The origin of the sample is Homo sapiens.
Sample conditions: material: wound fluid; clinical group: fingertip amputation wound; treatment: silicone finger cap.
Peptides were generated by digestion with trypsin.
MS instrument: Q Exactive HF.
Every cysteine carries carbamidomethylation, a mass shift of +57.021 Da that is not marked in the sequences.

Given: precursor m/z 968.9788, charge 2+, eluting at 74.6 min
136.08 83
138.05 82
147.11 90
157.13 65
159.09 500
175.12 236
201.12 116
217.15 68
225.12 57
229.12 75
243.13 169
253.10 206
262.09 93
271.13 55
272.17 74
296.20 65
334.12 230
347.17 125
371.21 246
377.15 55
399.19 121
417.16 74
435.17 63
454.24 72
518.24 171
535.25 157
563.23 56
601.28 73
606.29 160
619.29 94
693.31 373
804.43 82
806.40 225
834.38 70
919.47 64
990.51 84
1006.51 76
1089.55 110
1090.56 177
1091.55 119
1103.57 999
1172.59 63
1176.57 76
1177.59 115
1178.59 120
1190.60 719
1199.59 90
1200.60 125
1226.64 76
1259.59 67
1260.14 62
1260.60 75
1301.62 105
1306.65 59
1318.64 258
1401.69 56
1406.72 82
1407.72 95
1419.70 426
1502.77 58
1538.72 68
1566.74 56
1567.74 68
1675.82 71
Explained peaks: y1 +R at 175.12, y3 +GD at 347.17, y5 +ST at 535.25, y6 +A at 606.29, y7 +S at 693.31, y8 +L at 806.40, y10 +SL at 1006.51, y11 +P at 1103.57, y12 +S at 1190.60, y13 +Q at 1318.64, y14 +T at 1419.70, y15 +M(ox) at 1566.74, b3 +AIW at 371.21, b4 +M(ox) at 518.24, b5 +T at 619.29, b7 +QS at 834.38, y12-H2O at 1172.59, y13-NH3 at 1301.62, y14-H2O at 1401.69, b4-CH4SO at 454.24, b5-H2O at 601.28, b11-H2O at 1226.64, a2 at 157.13, internal SL at 201.12, internal WM(ox) at 334.12, internal M(ox)TQ at 377.15, internal WM(ox)T-H2O at 417.16, internal WM(ox)T at 435.17, internal WM(ox)TQ at 563.23, imm(W) at 159.09, y15 13C at 1567.74
Peptide call: AIWM(ox)TQSPSLLSASTGDR (99%)
Calculated mass: 1935.9360 Da | Precursor error: +3.6 ppm | Backbone bonds with an ion: 12 of 17 | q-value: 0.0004 | Protein: Immunoglobulin kappa variable 1D-8 (IGKV1D-8, A0A087WSZ0) | Location: 23-40 | Protein's organism: Homo sapiens | Precursor neutral mass: 1935.943 Da | Order not fixed by the main ion series: A1-W3, S9-L10, S14-T15, G16-D17